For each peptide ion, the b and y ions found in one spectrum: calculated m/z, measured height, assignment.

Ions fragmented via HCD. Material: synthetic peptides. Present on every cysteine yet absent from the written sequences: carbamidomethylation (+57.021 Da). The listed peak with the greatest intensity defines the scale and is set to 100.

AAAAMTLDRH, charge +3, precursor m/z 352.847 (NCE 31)
mz[143.081]=78 = b2+
mz[156.077]=42 = y1+
mz[214.119]=26 = b3+
mz[270.648]=5 = y4++
mz[285.156]=2 = b4+
mz[312.178]=27 = y2+
mz[321.172]=16 = y5++
mz[386.692]=17 = y6++
mz[422.211]=7 = y7++
mz[427.205]=34 = y3+
mz[457.729]=5 = y8++
mz[540.289]=48 = y4+
mz[641.337]=100 = y5+
mz[772.377]=38 = y6+
mz[843.414]=13 = y7+

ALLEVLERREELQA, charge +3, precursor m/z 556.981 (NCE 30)
mz[185.128]=17 = b2+
mz[298.213]=3 = b3+
mz[451.246]=3 = y7++
mz[572.309]=3 = y9++
mz[605.351]=1 = b10++
mz[621.844]=11 = y10++
mz[669.872]=7 = b11++
mz[686.365]=34 = y11++
mz[726.414]=9 = b12++
mz[742.907]=100 = y12++
mz[790.444]=12 = b13++
mz[799.449]=6 = y13++

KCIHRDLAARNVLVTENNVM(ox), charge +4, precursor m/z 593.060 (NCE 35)
mz[166.053]=100 = y1+
mz[265.122]=12 = y2+
mz[405.706]=1 = b6++
mz[478.930]=4 = b12+++
mz[516.624]=11 = b13+++
mz[549.647]=11 = b14+++
mz[583.330]=8 = b15+++
mz[611.335]=3 = b10++
mz[626.344]=6 = b16+++
mz[664.358]=10 = b17+++
mz[668.357]=2 = b11++
mz[695.377]=2 = b5+
mz[702.373]=4 = b18+++
mz[717.891]=5 = b12++
mz[774.433]=18 = b13++
mz[823.967]=24 = b14++
mz[874.491]=6 = b15++
mz[939.012]=17 = b16++
mz[996.034]=16 = b17++
mz[1053.055]=11 = b18++

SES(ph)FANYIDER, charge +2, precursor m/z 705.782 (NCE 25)
mz[175.119]=15 = y1+
mz[217.082]=38 = b2+
mz[304.162]=41 = y2+
mz[384.080]=13 = b3+
mz[419.188]=47 = y3+
mz[532.273]=47 = y4+
mz[597.745]=5 = y9++
mz[602.186]=10 = b5+
mz[695.336]=63 = y5+
mz[716.229]=11 = b6+
mz[809.379]=100 = y6+
mz[879.292]=10 = b7+
mz[880.416]=88 = y7+
mz[1027.484]=29 = y8+
mz[1107.403]=5 = b9+
mz[1194.483]=36 = y9+

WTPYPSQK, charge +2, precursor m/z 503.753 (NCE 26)
mz[288.134]=24 = b2+
mz[360.190]=36 = y6++
mz[362.203]=2 = y3+
mz[410.714]=2 = y7++
mz[459.256]=37 = y4+
mz[622.320]=6 = y5+
mz[719.372]=100 = y6+
mz[820.420]=6 = y7+